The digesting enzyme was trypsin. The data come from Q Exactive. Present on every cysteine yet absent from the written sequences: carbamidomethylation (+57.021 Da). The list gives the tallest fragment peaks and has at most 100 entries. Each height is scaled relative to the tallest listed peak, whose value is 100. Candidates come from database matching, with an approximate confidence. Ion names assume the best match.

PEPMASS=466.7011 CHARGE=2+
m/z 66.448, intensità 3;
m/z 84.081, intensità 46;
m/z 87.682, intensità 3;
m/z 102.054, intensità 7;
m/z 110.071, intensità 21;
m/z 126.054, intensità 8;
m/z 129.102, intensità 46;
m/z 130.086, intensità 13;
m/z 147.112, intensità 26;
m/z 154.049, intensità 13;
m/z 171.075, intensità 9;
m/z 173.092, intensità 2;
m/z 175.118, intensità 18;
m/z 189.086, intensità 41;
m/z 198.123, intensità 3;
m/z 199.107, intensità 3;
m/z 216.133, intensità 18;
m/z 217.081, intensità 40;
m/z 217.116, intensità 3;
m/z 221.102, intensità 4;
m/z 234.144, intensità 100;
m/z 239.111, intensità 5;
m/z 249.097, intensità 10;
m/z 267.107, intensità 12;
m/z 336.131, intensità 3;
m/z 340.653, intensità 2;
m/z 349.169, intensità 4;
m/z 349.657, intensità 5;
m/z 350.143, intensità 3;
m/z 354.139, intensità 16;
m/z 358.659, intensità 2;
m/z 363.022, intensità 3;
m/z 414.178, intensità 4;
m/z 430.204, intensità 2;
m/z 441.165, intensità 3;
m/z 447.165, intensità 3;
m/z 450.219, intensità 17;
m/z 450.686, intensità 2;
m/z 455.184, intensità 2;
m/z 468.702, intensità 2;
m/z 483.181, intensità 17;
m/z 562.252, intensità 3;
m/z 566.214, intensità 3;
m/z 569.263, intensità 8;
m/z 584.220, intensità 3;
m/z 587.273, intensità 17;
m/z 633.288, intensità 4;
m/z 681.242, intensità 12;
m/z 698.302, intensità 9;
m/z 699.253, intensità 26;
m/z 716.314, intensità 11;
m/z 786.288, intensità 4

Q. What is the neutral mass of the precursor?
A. From (m/z − 1.00728) × 2 we get 931.388 Da.

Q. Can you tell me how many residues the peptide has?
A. A total of 8 residues.

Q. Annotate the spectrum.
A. 147.11 [y1]; 234.14 [y2]; 349.17 [y3]; 450.22 [y4]; 587.27 [y5]; 716.31 [y6]; 358.66 [y6^2]; 217.08 [b2]; 483.18 [b4]; 584.22 [b5]; 699.25 [b6]; 786.29 [b7]; 129.10 [y1-H2O]; 130.09 [y1-NH3]; 216.13 [y2-H2O]; 217.12 [y2-NH3]; 569.26 [y5-H2O]; 698.30 [y6-H2O]; 349.66 [y6-H2O^2]; 350.14 [y6-NH3^2]; 414.18 [y7-H2O^2]; 566.21 [b5-H2O]; 681.24 [b6-H2O]; 189.09 [a2]; 455.18 [a4]; 221.10 [internal HT-H2O]; 239.11 [internal HT]; 249.10 [internal EH-H2O]; 267.11 [internal EH]; 354.14 [internal HTD]; 84.08 [Imm-K-NH3]; 102.05 [Imm-E]; 110.07 [Imm-H]

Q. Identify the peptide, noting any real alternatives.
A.
- SEEHTDSK, 0.99